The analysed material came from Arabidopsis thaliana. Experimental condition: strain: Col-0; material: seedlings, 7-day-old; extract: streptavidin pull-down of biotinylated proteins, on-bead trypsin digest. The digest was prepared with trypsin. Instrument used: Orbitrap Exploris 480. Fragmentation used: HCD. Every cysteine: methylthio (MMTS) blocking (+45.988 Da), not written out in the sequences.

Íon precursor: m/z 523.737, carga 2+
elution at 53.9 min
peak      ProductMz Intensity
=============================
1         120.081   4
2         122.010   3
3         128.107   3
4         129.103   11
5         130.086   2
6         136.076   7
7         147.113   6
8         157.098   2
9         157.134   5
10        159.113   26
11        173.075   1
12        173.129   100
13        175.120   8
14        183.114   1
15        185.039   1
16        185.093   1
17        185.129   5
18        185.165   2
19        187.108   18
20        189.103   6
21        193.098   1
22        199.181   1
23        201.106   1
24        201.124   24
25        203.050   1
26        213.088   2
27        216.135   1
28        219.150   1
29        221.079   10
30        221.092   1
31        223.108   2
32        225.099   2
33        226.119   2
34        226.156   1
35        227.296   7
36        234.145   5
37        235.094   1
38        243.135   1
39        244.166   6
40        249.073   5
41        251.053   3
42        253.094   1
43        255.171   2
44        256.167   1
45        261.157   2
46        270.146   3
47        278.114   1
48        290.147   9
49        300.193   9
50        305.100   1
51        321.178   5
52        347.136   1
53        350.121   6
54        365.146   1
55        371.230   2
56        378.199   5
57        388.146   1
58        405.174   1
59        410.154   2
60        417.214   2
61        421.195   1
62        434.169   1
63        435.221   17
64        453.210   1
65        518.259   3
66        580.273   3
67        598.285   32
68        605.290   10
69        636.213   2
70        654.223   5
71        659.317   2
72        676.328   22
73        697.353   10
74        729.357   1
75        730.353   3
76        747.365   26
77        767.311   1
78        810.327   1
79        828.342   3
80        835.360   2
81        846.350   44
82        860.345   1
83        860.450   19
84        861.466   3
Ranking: {"SICVYGGSSK": 0.99}
PTMs: only the fixed ones
Chemical formula: C43H71N11O15S2
Theoretical neutral mass: 1045.4573 Da
Share of listed intensity explained: 54%
Cleavages seen: 8 of 9
Observed mass: 1045.459 Da
Residues whose order the peaks leave open: S1-I2
Labelled peaks: 129.10 -> y(1)-H2O, 130.09 -> y(1)-NH3, 136.08 -> imm Y, 147.11 -> y(1), 173.13 -> a(2), 183.11 -> b(2)-H2O, 193.10 -> YG-CO internal, 201.12 -> b(2), 216.14 -> y(2)-H2O, 221.08 -> CV-CO internal, 221.09 -> YG internal, 234.15 -> y(2), 249.07 -> CV internal, 278.11 -> YGG internal, 321.18 -> y(3), 350.12 -> b(3), 365.15 -> YGGS internal, 378.20 -> y(4), 417.21 -> y(5)-H2O, 435.22 -> y(5), 580.27 -> y(6)-H2O, 598.29 -> y(6), 697.35 -> y(7), 828.34 -> y(8)-H2O, 846.35 -> y(8)